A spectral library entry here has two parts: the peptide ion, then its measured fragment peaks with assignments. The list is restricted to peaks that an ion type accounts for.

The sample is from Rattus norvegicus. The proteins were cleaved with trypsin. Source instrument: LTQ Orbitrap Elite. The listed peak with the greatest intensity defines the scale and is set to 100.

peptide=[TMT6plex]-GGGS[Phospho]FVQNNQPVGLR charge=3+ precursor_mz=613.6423
1025.550(12) y9
1008.521(11) y9-NH3
897.491(21) y8
880.464(8) y8-NH3
844.451(8) b7-H3PO4
814.370(10) b6
786.375(8) a6
783.448(15) y7
766.423(4) y7-NH3
716.394(34) b6-H3PO4
669.406(11) y6
652.377(8) y6-NH3
617.325(100) b5-H3PO4
541.346(78) y5
524.318(9) y5-NH3
470.257(32) b4-H3PO4
444.293(11) y4
401.235(9) b3
357.152(7) internal-QNN
345.225(23) y3
344.213(4) b2
328.198(6) y3-NH3
271.177(6) y5++
254.150(6) internal-PVG
243.109(10) internal-QN
230.170(29) tag ion
229.093(5) internal-NN
175.119(32) y1
158.092(6) y1-NH3
120.081(16) imm. F
101.071(24) imm. Q
Posterior probability: 99%

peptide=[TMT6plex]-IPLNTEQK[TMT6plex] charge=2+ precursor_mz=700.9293
1058.604(39) y7
1041.586(2) y7-NH3
961.550(4) y6
897.530(2) b6
848.464(10) y5
734.423(6) y4
667.435(2) b4
633.377(6) y3
553.393(2) b3
529.804(5) y7++
504.334(9) y2
487.304(2) y2-NH3
440.308(2) b2
376.276(16) y1
343.254(40) b1
325.186(4) internal-PLN
315.259(39) a1
230.170(100) tag ion
211.144(5) internal-PL
183.150(5) internal-PL-CO
102.055(3) imm. E
101.071(3) imm. Q
Posterior probability: 99%

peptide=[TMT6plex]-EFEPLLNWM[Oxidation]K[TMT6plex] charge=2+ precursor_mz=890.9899
1082.656(37) y7-CH4SO
1072.589(23) b7
958.544(23) b6
858.990(100) parent-CH4SO++
845.461(30) b5
759.435(26) y4-CH4SO
645.391(18) y3-CH4SO
635.324(70) b3
607.330(40) a3
506.281(34) b2
478.286(19) a2
459.313(26) y2-CH4SO
376.276(38) y1
359.213(41) b1
331.217(22) a1
230.170(77) tag ion
Posterior probability: 99%

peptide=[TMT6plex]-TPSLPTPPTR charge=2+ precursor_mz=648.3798
965.541(50) y9
826.487(16) b6
808.481(4) b6-H2O
798.495(6) a6
668.373(16) y6
639.378(7) parent-H2O++
628.386(21) b4
600.391(7) a4
515.303(10) b3
470.272(14) y4
453.245(34) y4-NH3
356.193(8) y3-NH3
331.218(48) b1
303.223(28) a1
230.170(100) tag ion
175.119(29) y1
158.092(5) y1-NH3
112.087(5) imm. R-NH3
Posterior probability: 99%

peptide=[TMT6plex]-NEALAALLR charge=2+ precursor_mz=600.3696
912.535(27) b7
884.544(5) a7
856.526(19) y8
799.451(81) b6
728.415(63) b5
727.483(28) y7
657.377(41) b4
656.446(9) y6
629.385(5) a4
591.856(17) parent-NH3++
591.364(7) parent-H2O++
544.293(36) b3
543.361(11) y5
516.299(6) a3
473.256(27) b2
472.326(5) y4
384.261(8) y3-NH3
369.249(4) internal-LAAL
344.213(20) b1
327.203(6) internal-ALAA
316.218(8) a1
288.204(8) y2
271.176(23) y2-NH3
256.166(8) internal-ALA
230.170(62) tag ion
227.175(4) internal-LL
199.181(4) internal-LL-CO
185.128(4) internal-AL
175.119(100) y1
158.092(15) y1-NH3
157.134(5) internal-AL-CO
157.109(4) y1-H2O
112.087(6) imm. R-NH3
Posterior probability: 99%